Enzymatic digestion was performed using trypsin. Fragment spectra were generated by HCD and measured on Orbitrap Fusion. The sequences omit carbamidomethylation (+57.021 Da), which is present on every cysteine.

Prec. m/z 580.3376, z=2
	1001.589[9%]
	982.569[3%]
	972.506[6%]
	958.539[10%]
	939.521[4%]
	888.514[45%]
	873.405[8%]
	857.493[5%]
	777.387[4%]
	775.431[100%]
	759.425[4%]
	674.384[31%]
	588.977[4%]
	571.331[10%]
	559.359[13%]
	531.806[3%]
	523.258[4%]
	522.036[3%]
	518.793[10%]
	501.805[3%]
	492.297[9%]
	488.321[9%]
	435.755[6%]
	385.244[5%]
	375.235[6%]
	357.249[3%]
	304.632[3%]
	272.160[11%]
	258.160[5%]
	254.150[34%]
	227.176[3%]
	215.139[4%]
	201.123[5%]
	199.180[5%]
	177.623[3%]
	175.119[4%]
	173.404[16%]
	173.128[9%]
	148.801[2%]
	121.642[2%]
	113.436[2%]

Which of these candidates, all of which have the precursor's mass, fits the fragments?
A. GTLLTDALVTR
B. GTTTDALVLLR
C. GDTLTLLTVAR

Option A, GTLLTDALVTR. Matched b and y ion counts: 10 for A, 2 for B and 2 for C.

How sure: confident
Ion assignments: 173.128 int. VT-CO, 175.119 y1, 199.180 int. LL-CO, 201.123 int. VT, 215.139 int. TL, 227.176 int. LL, 254.150 b3-H2O, 258.160 y2-H2O, 272.160 b3, 357.249 a4, 375.235 y3, 385.244 b4, 435.755 y8-H2O^2, 488.321 y4, 492.297 y9-H2O^2, 559.359 y5, 571.331 precursor-H2O^2, 674.384 y6, 775.431 y7, 888.514 y8, 1001.589 y9